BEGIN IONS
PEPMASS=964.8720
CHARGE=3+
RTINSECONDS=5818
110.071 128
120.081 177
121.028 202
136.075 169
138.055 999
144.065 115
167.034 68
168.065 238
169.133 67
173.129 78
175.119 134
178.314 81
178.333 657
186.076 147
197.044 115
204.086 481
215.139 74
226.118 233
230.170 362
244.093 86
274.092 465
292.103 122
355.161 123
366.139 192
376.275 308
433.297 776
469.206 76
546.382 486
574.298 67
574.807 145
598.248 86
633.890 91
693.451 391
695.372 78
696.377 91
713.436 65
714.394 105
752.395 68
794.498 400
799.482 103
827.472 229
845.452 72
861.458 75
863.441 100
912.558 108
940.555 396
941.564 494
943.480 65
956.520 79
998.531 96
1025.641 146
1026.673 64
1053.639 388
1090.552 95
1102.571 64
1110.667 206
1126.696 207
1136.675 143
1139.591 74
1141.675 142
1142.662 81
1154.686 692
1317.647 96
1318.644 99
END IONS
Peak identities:
376.275 y1
433.297 y2
546.382 y3
693.451 y4
794.498 y5
941.564 y6
1141.675 y8
714.394 b7
827.472 b8
940.555 b9
1053.639 b10
1154.686 b11
861.458 y13-NH3++
120.081 b2-NH3++
696.377 b7-H2O
1136.675 b11-H2O
799.482 a8
912.558 a9
1025.641 a10
1126.696 a11
215.139 int. LT
226.118 int. PQ
244.093 int. EN
355.161 int. PQE
469.206 int. PQEN
598.248 int. PQENE
230.170 cleaved tag
Top hit: RVTNVGSLLLTPQENESLFTFLGK[TMT6plex]
Probability: 99%
Mods: a TMT 6/10/11-plex tag on K24
Elemental formula: C128[13C]4H215N32[15N]O39
Calculated monoisotopic mass: 2891.5959 Da
Cleavages seen: 12 of 23
From protein: Actin nucleation-promoting factor WASL (WASL, O00401)
Observed mass: 2891.594 Da

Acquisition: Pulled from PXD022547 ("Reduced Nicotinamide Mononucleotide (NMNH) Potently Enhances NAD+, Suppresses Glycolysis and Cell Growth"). Organism of origin: Homo sapiens. Enzyme: trypsin. Acquisition details: instrument Orbitrap Fusion Lumos, fragmentation HCD.